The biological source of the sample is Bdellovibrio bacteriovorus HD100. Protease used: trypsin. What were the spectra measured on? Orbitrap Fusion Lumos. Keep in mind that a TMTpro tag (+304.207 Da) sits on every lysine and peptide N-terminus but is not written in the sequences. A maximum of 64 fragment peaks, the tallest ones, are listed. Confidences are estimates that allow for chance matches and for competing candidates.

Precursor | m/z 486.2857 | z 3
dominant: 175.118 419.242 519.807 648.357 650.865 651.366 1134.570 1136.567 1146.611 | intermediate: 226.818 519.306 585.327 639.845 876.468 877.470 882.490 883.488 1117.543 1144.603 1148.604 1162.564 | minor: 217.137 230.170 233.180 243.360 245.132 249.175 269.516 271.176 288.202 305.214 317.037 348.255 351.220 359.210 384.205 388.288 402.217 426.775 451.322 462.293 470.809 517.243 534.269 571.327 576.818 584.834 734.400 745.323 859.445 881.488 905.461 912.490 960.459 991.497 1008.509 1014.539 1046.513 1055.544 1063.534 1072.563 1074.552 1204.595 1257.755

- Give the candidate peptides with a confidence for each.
  1. DKADMLR: very high

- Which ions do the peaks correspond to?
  {"y1": 175.118, "y2-17": 271.176, "y2": 288.202, "tag ion": 305.214, "y3-17": 402.217, "y3": 419.242, "b2^2": 426.775, "b3^2": 462.293, "y4-17": 517.243, "y6^2": 519.306, "b4^2": 519.807, "y4": 534.269, "b5-17^2": 576.818, "b5^2": 585.327}

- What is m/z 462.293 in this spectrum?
  For m/z 462.293, the assignment is b3^2: the first 3 residues (DKA), charge 2+.

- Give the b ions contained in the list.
  b2, b3, b4 and b5.

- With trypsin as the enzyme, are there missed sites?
  1 in total, after K2.